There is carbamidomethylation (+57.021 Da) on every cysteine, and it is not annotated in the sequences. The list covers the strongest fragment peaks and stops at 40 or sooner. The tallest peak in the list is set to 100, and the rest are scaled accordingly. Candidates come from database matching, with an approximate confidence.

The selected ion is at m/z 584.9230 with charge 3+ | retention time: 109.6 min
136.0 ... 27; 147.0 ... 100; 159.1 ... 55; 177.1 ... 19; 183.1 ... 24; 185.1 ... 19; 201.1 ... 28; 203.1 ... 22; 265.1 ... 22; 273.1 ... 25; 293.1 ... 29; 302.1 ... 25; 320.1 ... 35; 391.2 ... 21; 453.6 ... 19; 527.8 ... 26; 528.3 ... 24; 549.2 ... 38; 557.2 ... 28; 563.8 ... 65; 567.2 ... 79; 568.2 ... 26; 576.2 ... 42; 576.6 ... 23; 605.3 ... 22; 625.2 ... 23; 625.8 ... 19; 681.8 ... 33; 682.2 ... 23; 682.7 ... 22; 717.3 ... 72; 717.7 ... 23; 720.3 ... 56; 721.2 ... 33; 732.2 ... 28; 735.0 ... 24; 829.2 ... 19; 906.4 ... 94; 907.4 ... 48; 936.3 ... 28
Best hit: DGM(ox)ALDEVWDSSHFK
ID confidence: 99%
Elemental formula: C76H109N19O27S
Intensity explained: 49%
Cleavages seen: 8 of 14
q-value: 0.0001
Neutral mass: 1751.747 Da
Stretches of unproven order: D1-G2, D6-V8, S11-F14
Explained peaks:
  147.0 y1
  159.1 imm(W)
  302.1 b3-H2O
  320.1 b3
  391.2 b4
  453.6 y7++
  527.8 y13+++
  605.3 y5
  625.2 y10++
  681.8 y11++
  717.3 y12++
  720.3 y6
  721.2 y6 M+1
  829.2 b8-H2O
  906.4 y7
  907.4 y7 M+1

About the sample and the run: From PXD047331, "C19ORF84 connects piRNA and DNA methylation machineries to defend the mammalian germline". Source organism: Mus musculus. Cleaved with trypsin. Acquisition: HCD on Orbitrap Fusion Lumos. MS2 resolution: low (0.5 m/z tolerance).